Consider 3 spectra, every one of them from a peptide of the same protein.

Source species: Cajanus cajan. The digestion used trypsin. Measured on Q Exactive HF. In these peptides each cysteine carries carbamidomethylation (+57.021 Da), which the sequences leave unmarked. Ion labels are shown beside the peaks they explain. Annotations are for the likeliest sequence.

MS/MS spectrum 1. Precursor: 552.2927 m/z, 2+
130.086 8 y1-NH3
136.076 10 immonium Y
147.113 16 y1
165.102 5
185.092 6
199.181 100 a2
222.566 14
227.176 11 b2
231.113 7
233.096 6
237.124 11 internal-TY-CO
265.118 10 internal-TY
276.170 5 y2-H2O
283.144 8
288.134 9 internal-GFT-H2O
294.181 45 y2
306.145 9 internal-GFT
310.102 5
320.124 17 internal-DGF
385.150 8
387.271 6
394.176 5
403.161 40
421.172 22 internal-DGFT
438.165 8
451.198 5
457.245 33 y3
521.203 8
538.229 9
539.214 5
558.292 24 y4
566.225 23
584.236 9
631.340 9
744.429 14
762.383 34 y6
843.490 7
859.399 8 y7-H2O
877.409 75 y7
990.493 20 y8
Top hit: IIDGFTYFK [very high, 99%]

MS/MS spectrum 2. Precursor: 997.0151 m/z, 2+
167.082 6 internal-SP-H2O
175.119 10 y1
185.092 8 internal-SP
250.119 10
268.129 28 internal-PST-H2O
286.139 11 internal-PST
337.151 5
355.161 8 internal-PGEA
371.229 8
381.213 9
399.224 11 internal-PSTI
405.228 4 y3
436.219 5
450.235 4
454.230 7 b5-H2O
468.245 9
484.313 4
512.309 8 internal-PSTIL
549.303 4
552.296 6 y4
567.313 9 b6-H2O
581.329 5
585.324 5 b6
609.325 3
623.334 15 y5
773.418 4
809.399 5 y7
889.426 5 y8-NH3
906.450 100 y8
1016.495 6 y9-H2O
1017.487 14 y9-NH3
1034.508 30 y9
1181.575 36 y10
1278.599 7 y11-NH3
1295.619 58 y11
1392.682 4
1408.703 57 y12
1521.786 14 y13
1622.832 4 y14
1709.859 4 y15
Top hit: VSPSTILNFQPGEAFMVR [very high, 99%]

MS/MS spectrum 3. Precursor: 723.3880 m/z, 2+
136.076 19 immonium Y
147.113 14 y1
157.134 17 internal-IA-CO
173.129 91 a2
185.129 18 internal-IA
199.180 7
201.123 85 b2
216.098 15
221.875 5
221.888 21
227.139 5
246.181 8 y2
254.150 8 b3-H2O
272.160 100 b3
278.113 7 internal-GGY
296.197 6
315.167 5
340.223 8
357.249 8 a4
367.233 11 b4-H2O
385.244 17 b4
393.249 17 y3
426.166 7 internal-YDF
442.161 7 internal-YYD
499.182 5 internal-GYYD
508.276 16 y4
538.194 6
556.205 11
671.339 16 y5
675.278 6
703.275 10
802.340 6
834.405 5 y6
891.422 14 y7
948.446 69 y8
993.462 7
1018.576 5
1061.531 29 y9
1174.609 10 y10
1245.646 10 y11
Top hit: SIALLGGYYDFVK [very high, 99%]

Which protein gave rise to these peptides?
Carbonic anhydrase (KK1_025603, A0A151SCH4).

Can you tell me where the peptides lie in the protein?
IIDGFTYFK (53-61), VSPSTILNFQPGEAFMVR (93-110), SIALLGGYYDFVK (227-239).

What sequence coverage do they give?
40 of 262 residues (15%).